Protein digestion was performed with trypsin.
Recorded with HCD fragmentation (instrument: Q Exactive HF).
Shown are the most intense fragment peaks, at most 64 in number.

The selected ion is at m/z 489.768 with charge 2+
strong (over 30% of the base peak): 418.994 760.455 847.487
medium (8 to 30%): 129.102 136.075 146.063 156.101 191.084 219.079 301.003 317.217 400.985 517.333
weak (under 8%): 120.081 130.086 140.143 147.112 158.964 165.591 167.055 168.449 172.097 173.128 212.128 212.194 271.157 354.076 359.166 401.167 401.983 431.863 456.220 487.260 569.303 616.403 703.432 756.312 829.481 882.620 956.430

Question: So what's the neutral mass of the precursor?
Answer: From (m/z − 1.00728) × 2 we get 977.521 Da.

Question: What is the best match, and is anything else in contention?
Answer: MSGSVK(lac)GLK
Estimated probability: 90%
Runners-up: nothing close

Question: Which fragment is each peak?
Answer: 129.102: y1-H2O, 130.086: y1-NH3, 147.112: y1, 191.084: a2, 219.079: b2, 317.217: y3, 517.333: y4, 616.403: y5, 703.432: y6, 760.455: y7, 829.481: y8-H2O, 847.487: y8

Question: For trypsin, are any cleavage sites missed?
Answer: No.

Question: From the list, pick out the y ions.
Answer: y1, y3, y4, y5, y6, y7 and y8.

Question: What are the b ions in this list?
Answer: b2.

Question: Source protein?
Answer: Myosin heavy chain, muscle isoform X5 (LOC113201709, A0A9C6XQK9, Frankliniella occidentalis), residues 292 to 300 (other genes whose proteins hold it: 1).